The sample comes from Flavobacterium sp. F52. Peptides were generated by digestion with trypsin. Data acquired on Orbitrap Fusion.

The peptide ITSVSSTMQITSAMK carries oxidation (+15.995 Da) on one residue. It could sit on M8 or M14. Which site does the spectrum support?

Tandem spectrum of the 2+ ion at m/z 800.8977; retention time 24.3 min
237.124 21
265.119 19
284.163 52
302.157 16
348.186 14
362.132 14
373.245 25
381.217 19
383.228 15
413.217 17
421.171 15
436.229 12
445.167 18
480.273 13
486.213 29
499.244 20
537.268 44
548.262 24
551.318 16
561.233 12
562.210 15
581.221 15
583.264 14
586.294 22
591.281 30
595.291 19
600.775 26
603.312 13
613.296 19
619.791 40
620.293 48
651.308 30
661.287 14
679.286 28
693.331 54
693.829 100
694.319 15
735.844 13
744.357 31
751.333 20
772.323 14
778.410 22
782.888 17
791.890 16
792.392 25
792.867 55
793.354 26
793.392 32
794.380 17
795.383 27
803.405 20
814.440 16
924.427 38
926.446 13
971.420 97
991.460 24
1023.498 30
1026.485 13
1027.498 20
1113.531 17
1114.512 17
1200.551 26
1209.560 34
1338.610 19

Localized to M8: ITSVSSTM[Oxidation]QITSAMK. M8 accounts for y4 at 436.229, y5 at 537.268 and y7 at 778.410, which M14 cannot do.

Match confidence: confident
Peak identities: b3-H2O at 284.163 | b4-H2O at 383.228 | y4 at 436.229 | y5 at 537.268 | y10-H2O++ at 548.262 | y11++ at 600.775 | y13++ at 693.829 | y14-NH3++ at 735.844 | y14++ at 744.357 | y7 at 778.410 | p-H2O++ at 791.890 | p-NH3++ at 792.392 | y9 at 1026.485 | y10 at 1113.531 | y11 at 1200.551
Looks chimeric with: TYEGEVEDEAVYAK, charge 2, m/z 801.86; its peaks: b2 at 265.119 | y5 at 551.318 | y7 at 795.383 | y8 at 924.427 | y9 at 1023.498 | y11 at 1209.560